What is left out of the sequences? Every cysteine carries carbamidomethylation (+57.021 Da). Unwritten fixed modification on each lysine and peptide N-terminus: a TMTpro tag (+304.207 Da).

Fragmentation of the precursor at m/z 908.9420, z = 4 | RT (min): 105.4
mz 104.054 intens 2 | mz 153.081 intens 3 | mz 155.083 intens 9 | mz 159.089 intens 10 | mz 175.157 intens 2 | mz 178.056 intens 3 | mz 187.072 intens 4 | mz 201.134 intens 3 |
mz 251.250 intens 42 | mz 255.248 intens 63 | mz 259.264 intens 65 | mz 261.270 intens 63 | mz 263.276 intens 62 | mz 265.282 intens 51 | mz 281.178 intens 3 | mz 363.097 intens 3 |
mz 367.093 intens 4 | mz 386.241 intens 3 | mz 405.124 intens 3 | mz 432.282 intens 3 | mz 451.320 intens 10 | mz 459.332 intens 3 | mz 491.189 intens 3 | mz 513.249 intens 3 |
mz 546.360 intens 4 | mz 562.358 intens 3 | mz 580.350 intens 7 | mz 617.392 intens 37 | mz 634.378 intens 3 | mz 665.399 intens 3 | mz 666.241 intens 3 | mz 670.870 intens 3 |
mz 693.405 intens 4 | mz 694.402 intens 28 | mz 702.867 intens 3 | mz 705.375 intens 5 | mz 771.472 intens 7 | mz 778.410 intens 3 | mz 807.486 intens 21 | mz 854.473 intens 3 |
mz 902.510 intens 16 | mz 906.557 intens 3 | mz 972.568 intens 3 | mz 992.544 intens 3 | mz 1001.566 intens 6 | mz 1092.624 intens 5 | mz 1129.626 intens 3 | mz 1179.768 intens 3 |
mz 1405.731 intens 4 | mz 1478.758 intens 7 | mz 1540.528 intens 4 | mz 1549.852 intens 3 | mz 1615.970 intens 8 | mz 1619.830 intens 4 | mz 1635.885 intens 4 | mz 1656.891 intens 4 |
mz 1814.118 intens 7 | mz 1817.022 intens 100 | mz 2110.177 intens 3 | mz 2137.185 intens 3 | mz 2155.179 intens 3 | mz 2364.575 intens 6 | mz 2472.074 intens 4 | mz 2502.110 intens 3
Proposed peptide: QLAPGMVQQM[Oxidation]QSVCSDCNGEGEVINEK
How sure: good, 90%
Modified residues: oxidation on M10
Error: +4.2 ppm
Intensity explained: 19%
Cleavages seen: 12 of 26
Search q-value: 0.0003
Fragment ions: y1 +K (451.320), y3 +NE (694.402), y4 +I (807.486), y5 +V (906.557), y7 +GE (1092.624), b2 +QL (546.360), b3 +A (617.392), b5 +PG (771.472), b6 +M (902.510), b7 +V (1001.566), b8 +Q (1129.626), b12 (1619.830), y2-H2O (562.358), imm M (104.054)

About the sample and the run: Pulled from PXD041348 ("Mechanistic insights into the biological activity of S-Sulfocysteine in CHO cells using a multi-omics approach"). Source species: Cricetulus griseus. Sample conditions: run type: fraction series; strain: CHO-K1 GS; material: cells; extract: tryptic peptides, high pH reversed-phase fraction; fraction: fraction 2. Enzyme: trypsin. Mass spectrometer: timsTOF Pro.